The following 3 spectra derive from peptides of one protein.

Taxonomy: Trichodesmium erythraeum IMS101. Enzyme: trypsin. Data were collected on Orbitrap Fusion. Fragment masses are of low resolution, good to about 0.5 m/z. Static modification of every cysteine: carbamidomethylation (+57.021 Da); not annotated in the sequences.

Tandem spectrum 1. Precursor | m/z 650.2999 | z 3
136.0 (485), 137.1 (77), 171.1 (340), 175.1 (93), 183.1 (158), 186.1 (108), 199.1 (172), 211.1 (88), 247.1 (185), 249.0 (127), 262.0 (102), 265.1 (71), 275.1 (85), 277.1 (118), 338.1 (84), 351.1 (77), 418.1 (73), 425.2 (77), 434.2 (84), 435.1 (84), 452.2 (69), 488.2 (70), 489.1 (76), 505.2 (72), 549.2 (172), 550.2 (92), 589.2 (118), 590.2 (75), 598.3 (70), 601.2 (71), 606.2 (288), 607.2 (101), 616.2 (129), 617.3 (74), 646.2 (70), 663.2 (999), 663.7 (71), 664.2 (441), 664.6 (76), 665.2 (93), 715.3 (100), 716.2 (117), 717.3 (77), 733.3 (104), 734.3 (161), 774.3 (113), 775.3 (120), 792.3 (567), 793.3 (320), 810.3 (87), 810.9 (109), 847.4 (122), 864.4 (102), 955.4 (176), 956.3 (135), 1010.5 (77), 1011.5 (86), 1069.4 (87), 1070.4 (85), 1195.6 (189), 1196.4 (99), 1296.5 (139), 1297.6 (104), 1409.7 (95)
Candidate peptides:
1. FEGQATVFNYEGGPNYR - 99%
Labelled peaks:
663.2 y6
792.3 y7
136.0 imm Y
793.3 y7 isotope
606.2 y5
955.4 y8
549.2 y4
956.3 y8 isotope
616.2 b6-H2O
249.0 a2
775.3 y7-NH3
589.2 y5-NH3
277.1 b2
716.2 b7-NH3
774.3 y7-H2O
733.3 b7
607.2 y5 isotope
715.3 b7-H2O
175.1 y1
1069.4 y9
275.1 y4^2
434.2 y3-H2O or a4
338.1 y2
505.2 a5
646.2 y6-NH3
452.2 y3

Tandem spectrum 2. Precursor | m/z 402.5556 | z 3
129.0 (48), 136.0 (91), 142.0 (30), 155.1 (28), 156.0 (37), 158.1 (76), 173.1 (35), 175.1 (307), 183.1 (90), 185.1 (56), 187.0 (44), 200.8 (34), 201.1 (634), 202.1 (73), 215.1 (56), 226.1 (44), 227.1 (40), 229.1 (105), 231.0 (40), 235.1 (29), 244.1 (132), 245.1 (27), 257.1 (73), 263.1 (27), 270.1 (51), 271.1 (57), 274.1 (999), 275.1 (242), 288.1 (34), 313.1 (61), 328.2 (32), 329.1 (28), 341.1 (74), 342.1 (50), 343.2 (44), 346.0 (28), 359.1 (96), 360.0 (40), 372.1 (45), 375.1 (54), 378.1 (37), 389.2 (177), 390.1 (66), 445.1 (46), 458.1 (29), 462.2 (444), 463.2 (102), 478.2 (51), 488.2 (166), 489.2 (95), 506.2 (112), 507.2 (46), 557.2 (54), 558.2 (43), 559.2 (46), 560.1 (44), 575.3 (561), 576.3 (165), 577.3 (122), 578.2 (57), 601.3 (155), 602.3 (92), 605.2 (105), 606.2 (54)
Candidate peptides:
1. KDDFVLVDVR - 99%
Labelled peaks:
274.1 y2
175.1 y1
389.2 y3
488.2 y4
601.3 y5
244.1 b2
506.2 b4
605.2 b5
359.1 b3
341.1 b3-H2O
390.1 y3 isotope
606.2 b5 isotope
507.2 b4 isotope

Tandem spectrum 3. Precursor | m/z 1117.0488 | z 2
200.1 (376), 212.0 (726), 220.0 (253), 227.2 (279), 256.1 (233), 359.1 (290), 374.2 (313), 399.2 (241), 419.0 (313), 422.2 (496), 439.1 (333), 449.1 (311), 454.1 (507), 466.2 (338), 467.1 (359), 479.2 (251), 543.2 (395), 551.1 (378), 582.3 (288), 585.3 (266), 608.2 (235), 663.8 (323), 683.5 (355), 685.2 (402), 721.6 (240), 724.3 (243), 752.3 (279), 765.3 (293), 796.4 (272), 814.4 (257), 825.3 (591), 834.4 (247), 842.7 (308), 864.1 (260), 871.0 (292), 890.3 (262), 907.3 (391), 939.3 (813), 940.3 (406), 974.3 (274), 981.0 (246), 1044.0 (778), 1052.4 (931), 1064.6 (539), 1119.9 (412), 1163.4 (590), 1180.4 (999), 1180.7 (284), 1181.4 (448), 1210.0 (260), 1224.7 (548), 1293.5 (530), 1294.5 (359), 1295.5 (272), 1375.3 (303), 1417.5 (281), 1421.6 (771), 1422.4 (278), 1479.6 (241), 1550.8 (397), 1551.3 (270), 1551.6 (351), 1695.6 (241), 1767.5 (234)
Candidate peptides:
1. MLNPNLEQIQLNTEEYQR - 99%
Labelled peaks:
1180.4 y9
1052.4 y8
939.3 y7
1421.6 y11
825.3 y6
1163.4 b10-H2O or y9-NH3
1293.5 y10
1550.8 y12
466.2 y3
439.1 b4-NH3
359.1 b3
227.2 b2-H2O
724.3 y5
1767.5 b15

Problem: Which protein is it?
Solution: UBA/THIF-type NAD/FAD binding fold (Tery_1108, Q116V2).

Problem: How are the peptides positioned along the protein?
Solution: MLNPNLEQIQLNTEEYQR (1-18), FEGQATVFNYEGGPNYR (164-180), KDDFVLVDVR (298-307).

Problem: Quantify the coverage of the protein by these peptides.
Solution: Coverage = 45/391 residues = 12%.